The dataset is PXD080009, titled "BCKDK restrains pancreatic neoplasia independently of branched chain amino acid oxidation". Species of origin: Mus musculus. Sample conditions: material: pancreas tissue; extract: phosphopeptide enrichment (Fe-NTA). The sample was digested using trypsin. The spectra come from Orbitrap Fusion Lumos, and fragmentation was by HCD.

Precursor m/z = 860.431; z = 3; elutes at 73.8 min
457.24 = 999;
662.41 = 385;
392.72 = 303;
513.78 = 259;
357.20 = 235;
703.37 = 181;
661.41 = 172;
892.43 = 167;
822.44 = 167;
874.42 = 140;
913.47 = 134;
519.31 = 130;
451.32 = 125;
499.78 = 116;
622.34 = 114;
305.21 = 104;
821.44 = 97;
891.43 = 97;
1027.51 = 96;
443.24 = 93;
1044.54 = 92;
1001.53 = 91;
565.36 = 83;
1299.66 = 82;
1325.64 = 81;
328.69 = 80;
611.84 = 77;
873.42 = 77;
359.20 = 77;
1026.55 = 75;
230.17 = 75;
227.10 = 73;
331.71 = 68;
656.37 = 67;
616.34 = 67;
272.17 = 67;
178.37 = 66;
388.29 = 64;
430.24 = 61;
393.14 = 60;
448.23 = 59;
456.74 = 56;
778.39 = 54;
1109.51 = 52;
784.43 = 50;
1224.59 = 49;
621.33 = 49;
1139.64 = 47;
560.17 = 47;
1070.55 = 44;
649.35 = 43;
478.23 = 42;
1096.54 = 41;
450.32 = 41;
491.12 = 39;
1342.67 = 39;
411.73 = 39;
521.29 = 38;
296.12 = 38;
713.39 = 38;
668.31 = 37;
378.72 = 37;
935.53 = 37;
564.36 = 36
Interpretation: [TMTpro]-VDHGAEIIT[Phospho]Q[Deamidated]SPSRSSVASPR
Conf.: good
Modifications: a TMTpro tag on the N-terminus, phosphorylation on T9 and deamidation on Q10 | Theoretical neutral mass: 2578.2713 Da | Intensity explained: 47% | Cleavages seen: 12 of 20 | From protein: Microtubule-associated protein 2 (Map2, P20357) | Location: 1773-1793 | Measured neutral mass: 2578.271 Da | Residues whose order the peaks leave open: V1-D2, T9-R14, S16-V17, P20-R21
Peak assignments: [(272.17, "y2"), (305.21, "tag ion"), (328.69, "b3 2+"), (357.20, "b4 2+"), (359.20, "y3"), (392.72, "b5 2+"), (430.24, "y4"), (448.23, "b6-H2O 2+"), (457.24, "b6 2+"), (513.78, "b7 2+"), (519.31, "b2"), (611.84, "b9-H3PO4 2+"), (616.34, "y6"), (656.37, "b3"), (703.37, "y7"), (713.39, "b4"), (784.43, "b5"), (913.47, "b6"), (1026.55, "b7"), (1139.64, "b8"), (1342.67, "y13-H3PO4")]